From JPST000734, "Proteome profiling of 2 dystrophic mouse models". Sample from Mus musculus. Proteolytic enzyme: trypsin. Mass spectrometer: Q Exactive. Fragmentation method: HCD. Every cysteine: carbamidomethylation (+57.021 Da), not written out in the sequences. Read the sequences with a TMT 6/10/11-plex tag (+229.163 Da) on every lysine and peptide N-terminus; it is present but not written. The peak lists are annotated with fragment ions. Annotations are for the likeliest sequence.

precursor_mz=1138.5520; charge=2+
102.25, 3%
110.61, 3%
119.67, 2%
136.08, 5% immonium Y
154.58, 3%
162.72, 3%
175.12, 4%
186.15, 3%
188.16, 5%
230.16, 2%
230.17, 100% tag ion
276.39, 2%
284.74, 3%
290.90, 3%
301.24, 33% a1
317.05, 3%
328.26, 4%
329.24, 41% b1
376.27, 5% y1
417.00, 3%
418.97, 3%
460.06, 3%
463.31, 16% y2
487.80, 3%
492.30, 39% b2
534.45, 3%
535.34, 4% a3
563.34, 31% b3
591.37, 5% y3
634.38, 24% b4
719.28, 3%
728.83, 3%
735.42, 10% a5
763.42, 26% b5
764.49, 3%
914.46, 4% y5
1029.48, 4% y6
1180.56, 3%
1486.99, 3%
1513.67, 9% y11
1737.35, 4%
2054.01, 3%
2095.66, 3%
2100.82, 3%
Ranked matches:
  VYAAEPSNADDCYQSK (almost certain, 99%)
PTMs: only the fixed ones | Molecular formula: C92[13C]8H152N22[15N]2O34S | Explained intensity: 81% | Bonds covered: 10 of 15 | Source protein: Serine racemase (Srr, Q9QZX7) | Species: Mus musculus | Measured neutral mass: 2275.089 Da | Residues the ladder does not order: P6-D10, C12-Y13